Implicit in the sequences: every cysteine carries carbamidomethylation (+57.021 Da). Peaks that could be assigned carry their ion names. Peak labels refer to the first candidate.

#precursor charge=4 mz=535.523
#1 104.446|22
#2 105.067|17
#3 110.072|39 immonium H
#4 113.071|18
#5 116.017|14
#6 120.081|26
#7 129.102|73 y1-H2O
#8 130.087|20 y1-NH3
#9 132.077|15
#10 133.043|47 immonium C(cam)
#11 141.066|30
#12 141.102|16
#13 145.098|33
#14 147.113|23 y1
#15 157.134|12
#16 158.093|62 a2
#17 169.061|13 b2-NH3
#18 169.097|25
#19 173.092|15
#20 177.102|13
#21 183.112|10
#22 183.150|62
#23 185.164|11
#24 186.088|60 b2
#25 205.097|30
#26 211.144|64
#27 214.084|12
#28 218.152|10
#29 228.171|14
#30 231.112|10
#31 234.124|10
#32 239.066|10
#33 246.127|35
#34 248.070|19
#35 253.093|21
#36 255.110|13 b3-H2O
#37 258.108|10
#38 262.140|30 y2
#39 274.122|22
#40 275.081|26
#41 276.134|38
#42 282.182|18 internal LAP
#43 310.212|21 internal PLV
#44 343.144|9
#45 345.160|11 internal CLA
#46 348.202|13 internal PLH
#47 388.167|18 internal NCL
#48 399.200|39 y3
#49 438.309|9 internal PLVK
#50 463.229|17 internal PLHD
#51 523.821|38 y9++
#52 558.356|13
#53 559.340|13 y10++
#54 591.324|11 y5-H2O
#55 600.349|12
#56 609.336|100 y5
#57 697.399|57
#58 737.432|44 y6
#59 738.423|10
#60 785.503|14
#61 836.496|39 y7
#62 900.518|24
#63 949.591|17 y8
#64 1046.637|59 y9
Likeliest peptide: NASCTTNCLAPLVKPLHDK [99%]
Formula: C90H151N27O29S2
Theoretical neutral mass: 2138.0612 Da
Intensity explained: 51%
Bonds covered: 10 of 18
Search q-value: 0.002
Observed mass: 2138.063 Da
Peptide ends: one end was not made by the enzyme
Order not fixed by the main ion series: N1-A2, S3-L9, P15-L16

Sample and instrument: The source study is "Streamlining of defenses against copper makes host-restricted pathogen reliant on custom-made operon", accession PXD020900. Sample from Bordetella bronchiseptica. The sample: material: cells; medium: Stainer-Scholte medium. Proteins were subjected to digestion with trypsin. MS/MS acquired on Q Exactive.